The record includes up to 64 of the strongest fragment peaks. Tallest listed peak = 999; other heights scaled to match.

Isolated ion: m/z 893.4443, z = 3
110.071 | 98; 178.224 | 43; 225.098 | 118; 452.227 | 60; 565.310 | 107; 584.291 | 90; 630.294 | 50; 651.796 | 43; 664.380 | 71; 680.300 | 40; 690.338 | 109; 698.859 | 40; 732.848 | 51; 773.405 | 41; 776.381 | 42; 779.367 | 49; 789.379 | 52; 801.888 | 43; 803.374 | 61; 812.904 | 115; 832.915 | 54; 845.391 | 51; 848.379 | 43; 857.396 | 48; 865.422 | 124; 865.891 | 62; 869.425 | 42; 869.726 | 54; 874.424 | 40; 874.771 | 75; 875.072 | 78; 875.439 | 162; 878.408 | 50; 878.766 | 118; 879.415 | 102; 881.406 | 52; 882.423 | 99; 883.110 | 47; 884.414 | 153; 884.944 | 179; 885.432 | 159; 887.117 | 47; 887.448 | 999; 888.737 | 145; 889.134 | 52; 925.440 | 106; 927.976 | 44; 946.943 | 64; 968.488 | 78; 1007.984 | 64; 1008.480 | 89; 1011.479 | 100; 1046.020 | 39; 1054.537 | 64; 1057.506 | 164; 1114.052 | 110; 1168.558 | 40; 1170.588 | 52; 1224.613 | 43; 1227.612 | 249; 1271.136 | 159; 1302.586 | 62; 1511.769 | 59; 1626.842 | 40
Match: HSNLIVQFDTQLDNKTSVYNEGR, almost certain, 99%
Modified residues: none
Theoretical neutral mass: 2677.3096 Da
Precursor error: +0.5 ppm
Cleavages seen: 11 of 22
Neutral mass: 2677.311 Da
Assigned peaks: 110.071 = imm(H); 225.098 = b2; 452.227 = b4; 565.310 = b5; 584.291 = y10(2+); 664.380 = b6; 698.859 = b12(2+); 812.904 = y14(2+); 887.448 = precursor-H2O(3+); 925.440 = y8; 927.976 = b16(2+); 1007.984 = y17(2+); 1008.480 = y17(2+)+i; 1054.537 = b9; 1057.506 = y18(2+); 1114.052 = y19(2+); 1170.588 = y20(2+); 1227.612 = y21(2+); 1271.136 = y22(2+); 1511.769 = b13

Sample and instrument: Recorded for this sample: run type: standard. Fragmentation used: HCD. Material: synthetic peptides.